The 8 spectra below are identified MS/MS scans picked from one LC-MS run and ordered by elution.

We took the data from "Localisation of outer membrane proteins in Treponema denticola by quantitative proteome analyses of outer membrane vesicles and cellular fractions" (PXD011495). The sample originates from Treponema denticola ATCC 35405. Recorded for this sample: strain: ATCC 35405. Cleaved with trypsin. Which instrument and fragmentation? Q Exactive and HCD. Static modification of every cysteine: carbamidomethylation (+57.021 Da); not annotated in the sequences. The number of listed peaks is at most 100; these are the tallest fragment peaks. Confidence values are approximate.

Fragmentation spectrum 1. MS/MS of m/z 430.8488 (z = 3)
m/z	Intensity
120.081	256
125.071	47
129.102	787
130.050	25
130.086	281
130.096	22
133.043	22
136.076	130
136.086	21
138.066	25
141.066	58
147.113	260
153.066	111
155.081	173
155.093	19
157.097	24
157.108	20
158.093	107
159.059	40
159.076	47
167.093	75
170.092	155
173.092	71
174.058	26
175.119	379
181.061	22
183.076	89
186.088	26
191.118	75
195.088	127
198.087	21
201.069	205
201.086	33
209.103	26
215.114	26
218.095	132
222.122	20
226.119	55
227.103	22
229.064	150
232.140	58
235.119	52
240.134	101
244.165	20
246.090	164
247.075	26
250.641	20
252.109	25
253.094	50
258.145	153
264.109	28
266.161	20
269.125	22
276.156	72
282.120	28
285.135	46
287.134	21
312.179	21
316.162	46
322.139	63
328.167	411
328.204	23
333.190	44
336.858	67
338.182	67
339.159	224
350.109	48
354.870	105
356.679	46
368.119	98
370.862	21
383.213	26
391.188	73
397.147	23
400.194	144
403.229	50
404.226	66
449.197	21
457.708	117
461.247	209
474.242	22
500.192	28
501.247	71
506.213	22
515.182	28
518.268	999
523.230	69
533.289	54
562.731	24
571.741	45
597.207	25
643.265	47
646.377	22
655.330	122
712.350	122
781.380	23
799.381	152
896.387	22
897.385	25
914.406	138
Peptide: MNMDSGHGGATGR
Chance of being right: 0.99
Runners-up: nothing close
Mods: none
From protein: Protease II (ptrB, Q73KS7)
Position in protein: 651-663
Taxon: Treponema denticola
Peak annotations: y1 +R = 175.119 | y2 +G = 232.140 | y3 +T = 333.190 | y4 +A = 404.226 | y5 +G = 461.247 | y6 +G = 518.268 | y7 +H = 655.330 | y7(2+) = 328.167 | y8 +G = 712.350 | y8(2+) = 356.679 | y9 +S = 799.381 | y9(2+) = 400.194 | y10 +D = 914.406 | y10(2+) = 457.708 | y11(2+) +M = 523.230 | b2 +MN = 246.090 | y1-18 = 157.108 | y1-17 = 158.093 | y2-17 = 215.114 | y3-17 = 316.162 | y5-18(2+) = 222.122 | y9-18(2+) = 391.188 | y10-17 = 897.385 | y10-17(2+) = 449.197 | y12-17(2+) = 571.741 | b2-17 = 229.064 | a2 = 218.095 | internal TG-18 = 141.066 | internal AT-18 = 155.081 | internal TG = 159.076 | internal GH-28 = 167.093 | internal AT = 173.092 | internal GGA = 186.088 | internal GH = 195.088 | internal MD = 247.075 | internal GHG = 252.109 | internal SGH-18 = 264.109 | internal SGH = 282.120 | internal GGAT = 287.134 | internal DSGH = 397.147

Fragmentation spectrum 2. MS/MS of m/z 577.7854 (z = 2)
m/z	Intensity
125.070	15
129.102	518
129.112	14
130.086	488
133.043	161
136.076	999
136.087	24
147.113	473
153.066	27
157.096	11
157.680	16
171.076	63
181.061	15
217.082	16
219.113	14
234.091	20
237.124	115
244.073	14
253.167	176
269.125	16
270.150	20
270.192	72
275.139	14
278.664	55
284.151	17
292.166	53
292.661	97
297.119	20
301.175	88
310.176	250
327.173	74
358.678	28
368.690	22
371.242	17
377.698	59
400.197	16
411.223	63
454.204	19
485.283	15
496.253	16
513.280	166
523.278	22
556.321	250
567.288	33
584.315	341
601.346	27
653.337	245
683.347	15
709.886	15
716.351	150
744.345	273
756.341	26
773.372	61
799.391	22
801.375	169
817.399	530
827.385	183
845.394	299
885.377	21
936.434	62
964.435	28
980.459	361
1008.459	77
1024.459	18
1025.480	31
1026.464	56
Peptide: LRENACTYK
Chance of being right: 0.99
Runners-up: nothing close
Mods: only the fixed ones
From protein: Large ribosomal subunit protein uL10 (rplJ, Q73JJ5)
Position in protein: 49-57
Taxon: Treponema denticola
Peak annotations: y1 +K = 147.113 | y2 +Y = 310.176 | y3 +T = 411.223 | y6 +NAC = 756.341 | y7 +E = 885.377 | b2 +LR = 270.192 | b4 +EN = 513.280 | b5 +A = 584.315 | b5(2+) = 292.661 | b6 +C = 744.345 | b7 +T = 845.394 | b8 +Y = 1008.459 | y1-18 = 129.102 | y1-17 = 130.086 | y2-18 = 292.166 | y8-17 = 1024.459 | b2-17 = 253.167 | b4-17 = 496.253 | b5-17 = 567.288 | b5-17(2+) = 284.151 | b7-18 = 827.385 | a3 = 371.242 | a4 = 485.283 | a5 = 556.321 | a6 = 716.351 | a7 = 817.399 | a8 = 980.459 | internal REN = 400.197 | R immonium = 129.112 | C(cam) immonium = 133.043 | Y immonium = 136.076

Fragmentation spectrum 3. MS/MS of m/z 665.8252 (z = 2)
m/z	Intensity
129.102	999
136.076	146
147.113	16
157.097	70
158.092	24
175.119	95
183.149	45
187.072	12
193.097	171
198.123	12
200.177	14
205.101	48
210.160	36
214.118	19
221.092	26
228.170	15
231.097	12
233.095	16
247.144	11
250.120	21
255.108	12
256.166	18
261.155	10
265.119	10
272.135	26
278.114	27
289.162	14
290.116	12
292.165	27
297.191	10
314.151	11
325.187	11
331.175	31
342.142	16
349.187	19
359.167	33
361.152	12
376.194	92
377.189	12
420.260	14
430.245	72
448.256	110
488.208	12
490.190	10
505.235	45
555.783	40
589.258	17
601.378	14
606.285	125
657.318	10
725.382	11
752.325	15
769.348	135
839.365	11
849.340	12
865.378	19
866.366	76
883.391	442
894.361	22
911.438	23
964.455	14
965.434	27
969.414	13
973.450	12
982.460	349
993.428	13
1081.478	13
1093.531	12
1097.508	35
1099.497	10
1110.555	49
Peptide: GYKVNYTESNR
Chance of being right: 0.99
Runners-up: nothing close
Mods: none
From protein: Glycine reductase complex protein GrdD (grdD, Q73R52)
Position in protein: 183-193
Taxon: Treponema denticola
Peak annotations: y1 +R = 175.119 | y2 +N = 289.162 | y3 +S = 376.194 | y4 +E = 505.235 | y5 +T = 606.285 | y6 +Y = 769.348 | y7 +N = 883.391 | y8 +V = 982.460 | y9 +K = 1110.555 | y9(2+) = 555.783 | b2 +GY = 221.092 | b3 +K = 349.187 | b4 +V = 448.256 | y1-17 = 158.092 | y2-17 = 272.135 | y3-17 = 359.167 | y4-17 = 488.208 | y5-17 = 589.258 | y6-17 = 752.325 | y7-18 = 865.378 | y7-17 = 866.366 | y8-18 = 964.455 | y8-17 = 965.434 | y9-17 = 1093.531 | b3-18 = 331.175 | b4-18 = 430.245 | a2 = 193.097 | a4 = 420.260 | internal KV-28 = 200.177 | internal VN = 214.118 | internal KV = 228.170 | internal TE = 231.097 | internal NY-28 = 250.120 | internal YT = 265.119 | internal NY = 278.114 | internal YK = 292.165 | Y immonium = 136.076

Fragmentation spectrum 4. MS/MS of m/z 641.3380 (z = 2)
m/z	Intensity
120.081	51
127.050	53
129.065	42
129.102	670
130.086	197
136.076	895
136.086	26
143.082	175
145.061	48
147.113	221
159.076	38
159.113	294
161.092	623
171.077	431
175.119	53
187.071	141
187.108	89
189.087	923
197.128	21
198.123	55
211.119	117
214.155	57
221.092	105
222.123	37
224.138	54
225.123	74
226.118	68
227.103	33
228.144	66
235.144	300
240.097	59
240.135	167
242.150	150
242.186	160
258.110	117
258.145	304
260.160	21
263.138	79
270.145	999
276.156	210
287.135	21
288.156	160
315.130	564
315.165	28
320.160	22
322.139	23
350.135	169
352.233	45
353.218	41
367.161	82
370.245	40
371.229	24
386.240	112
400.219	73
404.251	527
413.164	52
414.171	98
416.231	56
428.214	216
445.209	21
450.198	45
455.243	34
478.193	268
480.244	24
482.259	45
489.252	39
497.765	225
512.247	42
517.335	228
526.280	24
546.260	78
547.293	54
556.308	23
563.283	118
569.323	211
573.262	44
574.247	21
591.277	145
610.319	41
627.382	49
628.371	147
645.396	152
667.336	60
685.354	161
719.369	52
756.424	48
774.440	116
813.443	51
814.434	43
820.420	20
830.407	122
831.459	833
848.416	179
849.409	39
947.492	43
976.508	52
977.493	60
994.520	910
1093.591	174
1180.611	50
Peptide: TSVYGEQLKEK
Chance of being right: 0.99
Runners-up: nothing close
Mods: none
From protein: Small ribosomal subunit protein uS4 (rpsD, Q73LC2)
Position in protein: 47-57
Taxon: Treponema denticola
Peak annotations: y1 +K = 147.113 | y2 +E = 276.156 | y3 +K = 404.251 | y4 +L = 517.335 | y5 +Q = 645.396 | y6 +E = 774.440 | y7 +G = 831.459 | y7(2+) = 416.231 | y8 +Y = 994.520 | y8(2+) = 497.765 | y9 +V = 1093.591 | y9(2+) = 547.293 | y10 +S = 1180.611 | b2 +TS = 189.087 | b3 +V = 288.156 | y1-18 = 129.102 | y1-17 = 130.086 | y2-18 = 258.145 | y3-18 = 386.240 | y5-18 = 627.382 | y5-17 = 628.371 | y6-18 = 756.424 | y7-18 = 813.443 | y7-17 = 814.434 | y8-18 = 976.508 | y8-17 = 977.493 | y8-17(2+) = 489.252 | b2-18 = 171.077 | b3-18 = 270.145 | a2 = 161.092 | a3 = 260.160 | internal GE-28 = 159.076 | internal SV-28 = 159.113 | internal GE = 187.071 | internal SV = 187.108 | internal QL-28 = 214.155 | internal YG = 221.092 | internal VY-28 = 235.144 | internal EQ-18 = 240.097 | internal QL = 242.150 | internal LK = 242.186 | internal EQ = 258.110 | internal VY = 263.138 | internal GEQ = 315.130 | internal VYG = 320.160 | internal YGE = 350.135 | internal LKE-18 = 353.218 | internal QLK = 370.245 | internal LKE = 371.229 | internal GEQL = 428.214 | internal YGEQ = 478.193 | Y immonium = 136.076

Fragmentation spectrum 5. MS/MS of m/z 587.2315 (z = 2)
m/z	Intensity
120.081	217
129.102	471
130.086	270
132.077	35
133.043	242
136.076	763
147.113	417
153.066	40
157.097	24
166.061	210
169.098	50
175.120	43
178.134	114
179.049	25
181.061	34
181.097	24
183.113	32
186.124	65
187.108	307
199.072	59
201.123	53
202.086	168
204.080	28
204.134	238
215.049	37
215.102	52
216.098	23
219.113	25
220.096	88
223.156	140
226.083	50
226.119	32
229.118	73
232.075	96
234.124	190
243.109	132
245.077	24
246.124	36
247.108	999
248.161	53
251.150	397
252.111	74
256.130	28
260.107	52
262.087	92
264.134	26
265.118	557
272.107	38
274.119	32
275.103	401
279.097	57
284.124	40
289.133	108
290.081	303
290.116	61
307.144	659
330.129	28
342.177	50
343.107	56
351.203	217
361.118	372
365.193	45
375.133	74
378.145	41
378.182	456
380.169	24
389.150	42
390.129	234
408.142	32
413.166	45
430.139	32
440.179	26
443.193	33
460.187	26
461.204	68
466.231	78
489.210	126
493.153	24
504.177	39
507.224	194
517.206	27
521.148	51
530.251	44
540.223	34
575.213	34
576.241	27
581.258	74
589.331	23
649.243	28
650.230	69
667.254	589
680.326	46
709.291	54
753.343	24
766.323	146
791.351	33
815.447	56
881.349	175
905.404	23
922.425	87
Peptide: EYDVCEACK
Chance of being right: 0.99
Runners-up: nothing close
Mods: only the fixed ones
From protein: Uncharacterized protein (TDE_1483, Q73MM5)
Position in protein: 27-35
Taxon: Treponema denticola
Peak annotations: y1 +K = 147.113 | y2 +C = 307.144 | y3 +A = 378.182 | y4 +E = 507.224 | y5 +C = 667.254 | y6 +V = 766.323 | y7 +D = 881.349 | b3 +EYD = 408.142 | y1-18 = 129.102 | y1-17 = 130.086 | y2-18 = 289.133 | y2-17 = 290.116 | y4-18 = 489.210 | y5-18 = 649.243 | y5-17 = 650.230 | b2-18 = 275.103 | b3-18 = 390.129 | a2 = 265.118 | internal DV-28 = 187.108 | internal AC-28 = 204.080 | internal DV = 215.102 | internal AC = 232.075 | internal VC = 260.107 | internal CE-28 = 262.087 | internal YD = 279.097 | internal CE = 290.081 | internal CEA-18 = 343.107 | internal CEA = 361.118 | internal DVC = 375.133 | internal VCE = 389.150 | internal VCEA = 460.187 | internal DVCE = 504.177 | internal CEAC = 521.148 | C(cam) immonium = 133.043 | Y immonium = 136.076
Probably co-isolated: LHNQVDDFGK, 2+, precursor 586.79. Ions: y2 = 204.134 | b2 = 251.150 | y3 = 351.203 | b3 = 365.193 | y4 = 466.231 | y5 = 581.258 | y6 = 680.326 | y8 = 922.425

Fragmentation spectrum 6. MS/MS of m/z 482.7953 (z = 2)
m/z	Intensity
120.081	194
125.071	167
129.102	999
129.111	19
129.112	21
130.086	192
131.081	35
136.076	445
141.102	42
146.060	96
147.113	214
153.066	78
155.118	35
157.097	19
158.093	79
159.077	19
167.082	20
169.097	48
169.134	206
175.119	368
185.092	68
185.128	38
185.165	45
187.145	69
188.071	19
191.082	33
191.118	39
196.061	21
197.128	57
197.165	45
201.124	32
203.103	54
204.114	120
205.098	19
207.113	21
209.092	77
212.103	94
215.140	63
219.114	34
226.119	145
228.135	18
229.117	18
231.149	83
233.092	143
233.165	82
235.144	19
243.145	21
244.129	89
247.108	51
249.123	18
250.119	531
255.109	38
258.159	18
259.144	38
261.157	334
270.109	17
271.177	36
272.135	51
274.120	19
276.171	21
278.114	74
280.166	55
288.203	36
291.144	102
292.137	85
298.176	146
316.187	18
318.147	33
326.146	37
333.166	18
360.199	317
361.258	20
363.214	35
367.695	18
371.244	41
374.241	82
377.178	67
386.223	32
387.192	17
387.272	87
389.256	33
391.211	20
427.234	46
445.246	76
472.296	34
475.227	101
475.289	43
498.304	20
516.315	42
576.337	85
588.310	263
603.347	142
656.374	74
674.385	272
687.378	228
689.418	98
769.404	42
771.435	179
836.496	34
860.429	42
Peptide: KFITTINK
Chance of being right: 0.99
Runners-up: nothing close
Mods: none
From protein: Peptide ABC transporter, peptide-binding protein OppA (oppA, Q73NT1)
Position in protein: 542-549
Taxon: Treponema denticola
Peak annotations: y1 +K = 147.113 | y2 +N = 261.157 | y3 +I = 374.241 | y4 +T = 475.289 | y5 +T = 576.337 | y6 +I = 689.418 | y7 +F = 836.496 | b2 +KF = 276.171 | b3 +I = 389.256 | y1-18 = 129.102 | y1-17 = 130.086 | y2-18 = 243.145 | y2-17 = 244.129 | b2-18 = 258.159 | b2-17 = 259.144 | b3-18 = 371.244 | b4-18 = 472.296 | a3 = 361.258 | F immonium = 120.081

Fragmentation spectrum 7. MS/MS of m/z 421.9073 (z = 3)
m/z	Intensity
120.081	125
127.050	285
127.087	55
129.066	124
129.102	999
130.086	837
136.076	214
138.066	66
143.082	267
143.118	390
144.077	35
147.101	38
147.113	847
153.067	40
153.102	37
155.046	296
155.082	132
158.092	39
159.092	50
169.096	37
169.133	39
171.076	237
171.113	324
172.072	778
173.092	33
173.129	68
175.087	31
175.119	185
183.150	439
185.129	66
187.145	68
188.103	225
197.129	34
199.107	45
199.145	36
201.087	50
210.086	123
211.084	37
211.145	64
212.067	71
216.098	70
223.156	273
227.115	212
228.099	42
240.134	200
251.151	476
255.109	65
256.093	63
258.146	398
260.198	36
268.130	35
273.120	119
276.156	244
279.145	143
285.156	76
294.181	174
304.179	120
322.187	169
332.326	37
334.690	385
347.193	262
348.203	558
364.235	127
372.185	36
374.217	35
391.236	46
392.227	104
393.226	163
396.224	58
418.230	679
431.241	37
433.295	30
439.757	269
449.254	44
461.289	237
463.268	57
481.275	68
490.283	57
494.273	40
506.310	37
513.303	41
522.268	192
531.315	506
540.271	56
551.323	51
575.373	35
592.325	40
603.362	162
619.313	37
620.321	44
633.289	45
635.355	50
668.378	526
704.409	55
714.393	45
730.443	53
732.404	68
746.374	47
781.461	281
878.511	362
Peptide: LGNTPLHIAAEK
Chance of being right: 0.99
Runners-up: nothing close
Mods: none
From protein: Ankyrin repeat protein (TDE_2693, Q73J83)
Position in protein: 479-490
Taxon: Treponema denticola
Peak annotations: y1 +K = 147.113 | y2 +E = 276.156 | y3 +A = 347.193 | y4 +A = 418.230 | y5 +I = 531.315 | y6 +H = 668.378 | y6(2+) = 334.690 | y7 +L = 781.461 | y7(2+) = 391.236 | y8 +P = 878.511 | y8(2+) = 439.757 | y9(2+) +T = 490.283 | b2 +LG = 171.113 | b3 +N = 285.156 | y1-18 = 129.102 | y1-17 = 130.086 | y2-18 = 258.146 | y5-18 = 513.303 | y8-17(2+) = 431.241 | y9-18(2+) = 481.275 | b2-18 = 153.102 | b3-17 = 268.130 | a2 = 143.118 | internal GNT-18 = 255.109 | internal GNT = 273.120 | internal HIA = 322.187 | internal PLH = 348.203 | internal LHI = 364.235 | internal HIAA = 393.226 | internal TPLH = 449.254 | internal PLHI = 461.289 | internal PLHIAA = 603.362

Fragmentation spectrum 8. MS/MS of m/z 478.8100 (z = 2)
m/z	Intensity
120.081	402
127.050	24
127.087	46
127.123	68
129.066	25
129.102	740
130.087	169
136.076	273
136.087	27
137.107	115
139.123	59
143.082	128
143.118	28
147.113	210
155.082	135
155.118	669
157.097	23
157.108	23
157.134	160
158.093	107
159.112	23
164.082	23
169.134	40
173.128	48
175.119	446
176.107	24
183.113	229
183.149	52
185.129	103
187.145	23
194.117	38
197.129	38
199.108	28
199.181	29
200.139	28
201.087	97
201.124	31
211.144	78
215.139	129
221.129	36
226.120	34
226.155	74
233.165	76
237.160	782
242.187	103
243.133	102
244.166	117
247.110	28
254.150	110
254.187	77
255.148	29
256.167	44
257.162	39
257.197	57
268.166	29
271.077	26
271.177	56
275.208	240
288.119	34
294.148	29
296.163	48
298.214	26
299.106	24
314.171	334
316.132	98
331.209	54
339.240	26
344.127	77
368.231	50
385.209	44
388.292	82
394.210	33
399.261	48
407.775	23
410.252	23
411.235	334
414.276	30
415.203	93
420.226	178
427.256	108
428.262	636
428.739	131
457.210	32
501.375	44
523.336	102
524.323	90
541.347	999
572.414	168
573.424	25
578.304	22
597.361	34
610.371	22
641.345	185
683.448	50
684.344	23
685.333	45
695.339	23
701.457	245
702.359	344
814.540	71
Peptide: AAIEALIKK
Chance of being right: 0.90
Runners-up: nothing close
Mods: none
From protein: Uncharacterized protein (TDE_2596, Q73JH9)
Position in protein: 295-303
Taxon: Treponema denticola
Peak annotations: y1 +K = 147.113 | y2 +K = 275.208 | y3 +I = 388.292 | y4 +L = 501.375 | y5 +A = 572.414 | y6 +E = 701.457 | y7 +I = 814.540 | y7(2+) = 407.775 | b2 +AA = 143.082 | b3 +I = 256.167 | b4 +E = 385.209 | y1-18 = 129.102 | y1-17 = 130.087 | y2-18 = 257.197 | y6-18 = 683.448 | y7-17(2+) = 399.261